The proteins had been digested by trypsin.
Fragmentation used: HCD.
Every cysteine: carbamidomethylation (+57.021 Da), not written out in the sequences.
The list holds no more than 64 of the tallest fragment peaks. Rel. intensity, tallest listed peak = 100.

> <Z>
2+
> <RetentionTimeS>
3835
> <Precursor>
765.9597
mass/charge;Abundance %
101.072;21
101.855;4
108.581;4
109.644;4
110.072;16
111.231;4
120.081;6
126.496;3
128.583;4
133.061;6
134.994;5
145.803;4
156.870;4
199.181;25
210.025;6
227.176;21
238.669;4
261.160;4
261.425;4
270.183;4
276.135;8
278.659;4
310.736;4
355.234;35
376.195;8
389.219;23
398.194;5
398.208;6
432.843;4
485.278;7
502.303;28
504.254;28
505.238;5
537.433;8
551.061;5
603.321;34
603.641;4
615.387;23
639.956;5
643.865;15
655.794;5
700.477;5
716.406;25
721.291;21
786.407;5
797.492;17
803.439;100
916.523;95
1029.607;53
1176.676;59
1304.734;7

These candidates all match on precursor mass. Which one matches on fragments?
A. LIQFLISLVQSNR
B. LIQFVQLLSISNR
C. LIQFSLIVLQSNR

A = LIQFLISLVQSNR.

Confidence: 99%
Peak assignments:
mz,ion
803.439,y(7)
916.523,y(8)
1176.676,y(10)
1029.607,y(9)
355.234,b(3)
603.321,y(5)
502.303,b(4)
504.254,y(4)
716.406,y(6)
199.181,a(2)
389.219,IQF internal
615.387,b(5)
101.072,Imm-Q
227.176,b(2)
797.492,b(7)-H2O
643.865,y(11)-H2O++
376.195,y(3)
276.135,QF internal
1304.734,y(11)
485.278,b(4)-NH3
120.081,Imm-F
786.407,y(7)-NH3
261.160,FL internal